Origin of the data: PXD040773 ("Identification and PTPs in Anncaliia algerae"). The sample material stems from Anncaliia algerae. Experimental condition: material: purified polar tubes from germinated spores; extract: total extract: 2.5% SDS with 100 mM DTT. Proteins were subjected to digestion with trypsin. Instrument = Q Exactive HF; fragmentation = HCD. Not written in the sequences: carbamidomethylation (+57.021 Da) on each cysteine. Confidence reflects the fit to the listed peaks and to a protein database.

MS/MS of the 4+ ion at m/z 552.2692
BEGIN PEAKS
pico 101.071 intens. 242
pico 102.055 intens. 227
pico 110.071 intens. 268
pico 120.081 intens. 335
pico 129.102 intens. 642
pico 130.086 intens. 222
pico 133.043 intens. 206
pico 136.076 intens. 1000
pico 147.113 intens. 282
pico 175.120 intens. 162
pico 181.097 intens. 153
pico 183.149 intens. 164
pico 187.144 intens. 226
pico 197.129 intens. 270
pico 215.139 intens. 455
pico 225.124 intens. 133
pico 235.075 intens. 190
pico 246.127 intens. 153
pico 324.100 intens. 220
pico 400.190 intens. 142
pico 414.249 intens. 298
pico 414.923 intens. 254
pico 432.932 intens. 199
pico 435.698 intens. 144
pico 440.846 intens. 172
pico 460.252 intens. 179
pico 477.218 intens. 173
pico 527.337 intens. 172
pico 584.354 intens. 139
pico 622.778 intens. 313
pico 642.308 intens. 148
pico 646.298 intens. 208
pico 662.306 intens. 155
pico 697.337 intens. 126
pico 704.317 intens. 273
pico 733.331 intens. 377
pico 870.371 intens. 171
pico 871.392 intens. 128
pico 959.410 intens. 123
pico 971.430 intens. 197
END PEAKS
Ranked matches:
#1 KWVIGSQYCLTHSGCGPGAK: confident
Molecular formula: C96H148N28O28S2
Calculated monoisotopic mass: 2205.0459 Da
Mass error: +0.8 ppm
Explained intensity: 66%
Residues the ladder does not order: K1-V3, S6-Q7, C9-L10, G14-A19
Annotated peaks:
| m/z | ion |
|---|---|
| 101.071 | imm. Q |
| 110.071 | imm. H |
| 129.102 | y1-H2O |
| 130.086 | y1-NH3 |
| 133.043 | imm. C(cam) |
| 136.076 | imm. Y |
| 147.113 | y1 |
| 187.144 | internal-LT-CO |
| 197.129 | internal-LT-H2O |
| 215.139 | internal-LT |
| 324.100 | internal-YC |
| 414.249 | b3 |
| 435.698 | y9²⁺ |
| 477.218 | y10-H2O²⁺ |
| 527.337 | b4 |
| 584.354 | b5 |
| 622.778 | y12²⁺ |
| 646.298 | y7 |
| 704.317 | y13²⁺ |
| 733.331 | y8 |
| 971.430 | y10 |